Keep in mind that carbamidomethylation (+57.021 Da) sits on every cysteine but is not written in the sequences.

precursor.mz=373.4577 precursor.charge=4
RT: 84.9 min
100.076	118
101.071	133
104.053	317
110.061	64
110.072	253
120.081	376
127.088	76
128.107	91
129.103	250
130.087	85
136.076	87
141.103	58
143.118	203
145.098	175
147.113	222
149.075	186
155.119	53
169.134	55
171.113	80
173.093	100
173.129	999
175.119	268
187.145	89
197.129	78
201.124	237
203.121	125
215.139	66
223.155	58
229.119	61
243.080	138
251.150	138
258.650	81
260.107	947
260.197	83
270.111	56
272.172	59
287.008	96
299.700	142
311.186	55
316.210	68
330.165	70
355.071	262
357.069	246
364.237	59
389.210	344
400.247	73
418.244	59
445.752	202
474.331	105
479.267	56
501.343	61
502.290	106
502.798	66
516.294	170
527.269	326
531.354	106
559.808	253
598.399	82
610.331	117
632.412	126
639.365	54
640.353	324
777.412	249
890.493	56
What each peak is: 175.119 [y1 +R], 527.269 [y4 +HSQ], 640.353 [y5 +L], 777.412 [y6 +H], 389.210 [y6(2+)], 890.493 [y7 +I], 445.752 [y7(2+)], 502.290 [y8(2+) +I], 559.808 [y9(2+) +D], 610.331 [y10(2+) +T], 201.124 [b2 +TV], 173.129 [a2], 330.165 [int TDI], 364.237 [int IIH], 101.071 [immonium Q], 110.072 [immonium H]
Best hit: TVATDIIHLHSQR (near certain)
Precursor error: +1.1 ppm | Share of listed intensity explained: 38% | Cleavages seen: 9 of 12 | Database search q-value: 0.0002 | From protein: ATP binding cassette subfamily F member 3 (ABCF3, A0A8V0YXV2) | Residues: 391-403 | Residues whose order the peaks leave open: T1-V2, H10-Q12

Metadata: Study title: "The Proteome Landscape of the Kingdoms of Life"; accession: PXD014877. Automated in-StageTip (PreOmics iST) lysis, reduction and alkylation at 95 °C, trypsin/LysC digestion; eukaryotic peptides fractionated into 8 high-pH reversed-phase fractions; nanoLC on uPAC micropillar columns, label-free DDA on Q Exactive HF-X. Sample conditions: organism: Gallus gallus; fraction: high-pH fraction 7. Protease used: trypsin. Ion dissociation was performed by HCD.